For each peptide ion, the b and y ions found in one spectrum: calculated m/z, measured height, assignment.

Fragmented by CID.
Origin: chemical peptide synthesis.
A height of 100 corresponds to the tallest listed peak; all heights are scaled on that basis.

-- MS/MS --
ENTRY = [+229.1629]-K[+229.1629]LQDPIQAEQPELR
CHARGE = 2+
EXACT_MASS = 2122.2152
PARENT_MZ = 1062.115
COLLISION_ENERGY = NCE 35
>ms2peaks
- mz 514.298 intens 4 = y4+
- mz 587.428 intens 7 = b1+
- mz 642.357 intens 9 = y5+
- mz 700.512 intens 4 = b2+
- mz 741.440 intens 1 = b9++
- mz 771.400 intens 1 = y6+
- mz 805.469 intens 2 = b10++
- mz 828.571 intens 5 = b3+
- mz 842.437 intens 4 = y7+
- mz 943.598 intens 99 = b4+
- mz 970.495 intens 2 = y8+
- mz 975.059 intens 1 = b13++
- mz 1040.651 intens 2 = b5+
- mz 1153.734 intens 3 = b6+
- mz 1180.632 intens 100 = y10+
- mz 1281.793 intens 4 = b7+
- mz 1295.659 intens 4 = y11+
- mz 1352.830 intens 2 = b8+
- mz 1423.718 intens 2 = y12+
- mz 1481.873 intens 11 = b9+
- mz 1536.802 intens 6 = y13+
- mz 1609.931 intens 6 = b10+
- mz 1836.027 intens 4 = b12+
- mz 1949.111 intens 3 = b13+

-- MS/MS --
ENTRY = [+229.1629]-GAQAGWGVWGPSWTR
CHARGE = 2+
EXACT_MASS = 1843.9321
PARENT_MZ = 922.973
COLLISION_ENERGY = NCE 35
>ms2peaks
- mz 276.167 intens 2 = y2+
- mz 287.192 intens 10 = b1+
- mz 358.229 intens 21 = b2+
- mz 445.219 intens 3 = y7++
- mz 462.246 intens 5 = y3+
- mz 486.287 intens 52 = b3+
- mz 549.278 intens 3 = y4+
- mz 557.324 intens 38 = b4+
- mz 614.346 intens 41 = b5+
- mz 646.331 intens 24 = y5+
- mz 680.333 intens 1 = y12++
- mz 703.352 intens 65 = y6+
- mz 800.425 intens 47 = b6+
- mz 857.447 intens 66 = b7+
- mz 889.432 intens 70 = y7+
- mz 956.515 intens 100 = b8+
- mz 988.500 intens 16 = y8+
- mz 1045.521 intens 70 = y9+
- mz 1142.594 intens 58 = b9+
- mz 1199.616 intens 42 = b10+
- mz 1231.601 intens 25 = y10+
- mz 1288.622 intens 66 = y11+
- mz 1296.669 intens 1 = b11+
- mz 1359.659 intens 46 = y12+
- mz 1383.701 intens 12 = b12+
- mz 1487.718 intens 22 = y13+
- mz 1558.755 intens 14 = y14+
- mz 1569.780 intens 4 = b13+
- mz 1670.828 intens 15 = b14+

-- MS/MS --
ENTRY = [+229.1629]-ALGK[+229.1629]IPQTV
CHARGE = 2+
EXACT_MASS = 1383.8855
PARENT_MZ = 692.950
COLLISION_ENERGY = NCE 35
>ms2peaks
- mz 301.207 intens 16 = b1+
- mz 414.291 intens 40 = b2+
- mz 444.245 intens 24 = y4+
- mz 457.797 intens 16 = y6++
- mz 471.313 intens 100 = b3+
- mz 519.857 intens 6 = b6++
- mz 542.850 intens 3 = y8++
- mz 557.329 intens 5 = y5+
- mz 583.887 intens 90 = b7++
- mz 634.411 intens 82 = b8++
- mz 828.571 intens 32 = b4+
- mz 914.587 intens 9 = y6+
- mz 941.655 intens 78 = b5+
- mz 971.609 intens 22 = y7+
- mz 1084.693 intens 14 = y8+

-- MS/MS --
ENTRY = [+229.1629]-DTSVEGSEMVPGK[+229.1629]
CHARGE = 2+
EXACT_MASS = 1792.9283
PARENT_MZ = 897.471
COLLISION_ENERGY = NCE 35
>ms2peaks
- mz 345.197 intens 7 = b1+
- mz 376.276 intens 17 = y1+
- mz 433.297 intens 2 = y2+
- mz 446.245 intens 4 = b2+
- mz 488.770 intens 2 = y7++
- mz 517.281 intens 1 = y8++
- mz 530.350 intens 100 = y3+
- mz 533.277 intens 9 = b3+
- mz 629.418 intens 14 = y4+
- mz 631.337 intens 2 = y10++
- mz 632.345 intens 13 = b4+
- mz 674.853 intens 2 = y11++
- mz 760.459 intens 15 = y5+
- mz 761.388 intens 26 = b5+
- mz 818.409 intens 14 = b6+
- mz 905.441 intens 3 = b7+
- mz 976.534 intens 4 = y7+
- mz 1033.555 intens 25 = y8+
- mz 1034.484 intens 22 = b8+
- mz 1162.598 intens 8 = y9+
- mz 1165.524 intens 33 = b9+
- mz 1261.666 intens 4 = y10+
- mz 1264.593 intens 94 = b10+
- mz 1348.698 intens 5 = y11+
- mz 1361.646 intens 2 = b11+
- mz 1418.667 intens 6 = b12+
- mz 1449.746 intens 6 = y12+

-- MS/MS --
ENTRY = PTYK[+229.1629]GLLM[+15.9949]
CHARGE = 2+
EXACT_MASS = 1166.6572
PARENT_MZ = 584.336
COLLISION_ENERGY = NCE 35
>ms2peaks
- mz 166.053 intens 4 = y1+
- mz 199.108 intens 4 = b2+
- mz 279.137 intens 39 = y2+
- mz 360.218 intens 36 = b4++
- mz 362.171 intens 4 = b3+
- mz 388.729 intens 10 = b5++
- mz 392.221 intens 3 = y3+
- mz 403.754 intens 2 = y5++
- mz 445.271 intens 43 = b6++
- mz 449.243 intens 15 = y4+
- mz 485.286 intens 33 = y6++
- mz 501.813 intens 100 = b7++
- mz 535.810 intens 12 = y7++
- mz 719.429 intens 42 = b4+
- mz 776.450 intens 9 = b5+
- mz 806.501 intens 13 = y5+
- mz 889.534 intens 66 = b6+
- mz 969.564 intens 13 = y6+
- mz 1002.619 intens 30 = b7+
- mz 1070.612 intens 2 = y7+

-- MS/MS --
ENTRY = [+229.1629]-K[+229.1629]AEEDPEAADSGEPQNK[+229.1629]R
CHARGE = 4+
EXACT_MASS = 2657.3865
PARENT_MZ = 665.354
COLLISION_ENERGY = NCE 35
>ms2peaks
- mz 394.258 intens 4 = b3++
- mz 458.779 intens 3 = b4++
- mz 516.292 intens 100 = b5++
- mz 572.817 intens 37 = y8++
- mz 629.340 intens 6 = b7++
- mz 630.331 intens 4 = y9++
- mz 700.377 intens 2 = b9++
- mz 701.368 intens 4 = y11++
- mz 757.891 intens 13 = b10++
- mz 801.407 intens 1 = b11++
- mz 814.416 intens 33 = y13++
- mz 828.766 intens 2 = b17+++
- mz 829.917 intens 2 = b12++
- mz 871.531 intens 3 = y5+
- mz 894.439 intens 10 = b13++
- mz 936.450 intens 1 = y15++
- mz 1031.577 intens 3 = b5+